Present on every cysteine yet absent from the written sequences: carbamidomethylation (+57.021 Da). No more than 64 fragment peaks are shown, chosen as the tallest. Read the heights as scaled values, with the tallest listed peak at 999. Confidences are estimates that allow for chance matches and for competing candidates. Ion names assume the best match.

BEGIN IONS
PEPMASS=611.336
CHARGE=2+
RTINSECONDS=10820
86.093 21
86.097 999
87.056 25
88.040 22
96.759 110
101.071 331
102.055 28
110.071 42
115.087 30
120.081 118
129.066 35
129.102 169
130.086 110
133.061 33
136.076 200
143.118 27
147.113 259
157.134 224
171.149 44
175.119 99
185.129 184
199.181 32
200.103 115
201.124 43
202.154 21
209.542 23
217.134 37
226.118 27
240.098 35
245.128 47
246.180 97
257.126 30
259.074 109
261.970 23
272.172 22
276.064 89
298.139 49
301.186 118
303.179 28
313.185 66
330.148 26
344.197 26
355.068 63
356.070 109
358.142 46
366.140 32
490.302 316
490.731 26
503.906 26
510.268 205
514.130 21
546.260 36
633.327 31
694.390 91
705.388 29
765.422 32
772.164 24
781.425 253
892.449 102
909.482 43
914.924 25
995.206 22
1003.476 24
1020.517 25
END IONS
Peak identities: y1 +K 147.113 | y2 +V 246.180 | y4 +PF 490.302 | y6 +GF 694.390 | y7 +S 781.425 | y8 +Q 909.482 | b2 +IA 185.129 | b3 +Q 313.185 | y1-H2O 129.102 | y1-NH3 130.086 | y8-NH3 892.449 | y9-NH3 1020.517 | b5-H2O 510.268 | a2 157.134 | int. AQ 200.103 | int. FP-CO 217.134 | int. FP 245.128 | int. QQ 257.126 | int. PFV 344.197 | imm. L/I 86.097 | imm. Q 101.071 | imm. F 120.081
Likeliest peptide: IAQQSGFPFVK
Posterior probability: 99%
Modifications: none
Chemical formula: C58H88N14O15
Backbone bonds with an ion: 7 of 10
Source protein: Vesicle-fusing ATPase (TRIADDRAFT_22168, B3RRZ0)
Protein positions: 560-570

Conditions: Sample organism: Trichoplax sp. H2. The sample: material: whole animals. Digestion was done with trypsin. Instrument = Q Exactive; fragmentation = HCD.